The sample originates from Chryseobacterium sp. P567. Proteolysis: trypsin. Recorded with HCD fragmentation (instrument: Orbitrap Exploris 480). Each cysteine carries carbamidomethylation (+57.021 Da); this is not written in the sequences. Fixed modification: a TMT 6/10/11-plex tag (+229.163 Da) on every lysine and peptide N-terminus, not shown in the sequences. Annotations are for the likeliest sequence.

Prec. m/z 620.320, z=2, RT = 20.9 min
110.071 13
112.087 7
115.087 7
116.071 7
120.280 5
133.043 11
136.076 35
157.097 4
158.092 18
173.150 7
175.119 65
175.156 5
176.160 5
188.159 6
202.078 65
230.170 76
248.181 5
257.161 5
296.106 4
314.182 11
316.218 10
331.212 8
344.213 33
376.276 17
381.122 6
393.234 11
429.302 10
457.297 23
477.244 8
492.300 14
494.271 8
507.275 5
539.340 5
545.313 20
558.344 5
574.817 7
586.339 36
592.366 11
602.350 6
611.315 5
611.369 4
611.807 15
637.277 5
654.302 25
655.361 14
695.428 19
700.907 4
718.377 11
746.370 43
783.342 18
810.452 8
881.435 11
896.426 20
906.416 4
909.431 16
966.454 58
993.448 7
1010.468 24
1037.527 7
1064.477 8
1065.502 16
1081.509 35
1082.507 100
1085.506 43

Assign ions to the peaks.
175.119: y1 | 331.212: y3 | 494.271: y4 | 654.302: y5 | 783.342: y6 | 896.426: y7 | 344.213: b1 | 457.297: b2 | 586.339: b3 | 746.370: b4 | 909.431: b5 | 966.454: b6 | 158.092: y1-17 | 257.161: y2-17 | 314.182: y3-17 | 477.244: y4-17 | 637.277: y5-17 | 316.218: a1 | 429.302: a2 | 558.344: a3 | 718.377: a4 | 881.435: a5 | 611.315: precursor-18(2+) | 611.807: precursor-17(2+) | 157.097: internal-GV | 381.122: internal-CYG | 112.087: immonium R-17 | 133.043: immonium C(cam) | 136.076: immonium Y | 230.170: intact tag

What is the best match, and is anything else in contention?
NIECYGVR
Certainty: confident

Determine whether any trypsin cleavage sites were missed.
There are none.

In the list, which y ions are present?
y1, y3, y4, y5, y6 and y7.